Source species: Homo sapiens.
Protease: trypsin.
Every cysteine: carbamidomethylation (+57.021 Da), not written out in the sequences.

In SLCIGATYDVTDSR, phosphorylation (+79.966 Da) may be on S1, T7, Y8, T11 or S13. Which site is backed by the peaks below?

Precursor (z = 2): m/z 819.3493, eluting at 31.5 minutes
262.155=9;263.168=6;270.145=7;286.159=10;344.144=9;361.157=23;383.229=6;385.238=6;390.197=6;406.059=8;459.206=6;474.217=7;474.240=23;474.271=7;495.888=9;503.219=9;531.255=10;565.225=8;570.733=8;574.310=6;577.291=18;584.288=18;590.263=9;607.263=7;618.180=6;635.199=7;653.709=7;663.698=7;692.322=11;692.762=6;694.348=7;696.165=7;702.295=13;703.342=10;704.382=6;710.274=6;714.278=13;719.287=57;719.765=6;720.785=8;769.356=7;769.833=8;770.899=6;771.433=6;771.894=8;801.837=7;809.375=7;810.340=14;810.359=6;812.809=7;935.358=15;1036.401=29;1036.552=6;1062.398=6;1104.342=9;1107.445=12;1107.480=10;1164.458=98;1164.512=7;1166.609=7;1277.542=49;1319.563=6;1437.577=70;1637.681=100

site: Y8 | peptide: SLCIGATY(ph)DVTDSR. Y8 fits b7 at 703.342 and y7 at 935.358; the alternative, T7, fails to. The observation of y5 at 577.291 and y6 at 692.322 is consistent with Y8 and inconsistent with T11. The modification must be on Y8, not on S13, to fit y2 at 262.155, y5 at 577.291 and y6 at 692.322.

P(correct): 99%
Interpreted peaks: 262.155 y2; 577.291 y5; 692.322 y6; 935.358 y7; 1036.401 y8; 1107.445 y9; 1164.458 y10; 1277.542 y11; 1437.577 y12; 719.287 y12 2+; 361.157 b3; 474.240 b4; 531.255 b5; 703.342 b7; 710.274 y12-H2O 2+; 584.288 b6-H2O; 810.340 precursor-H2O 2+; 1637.681 precursor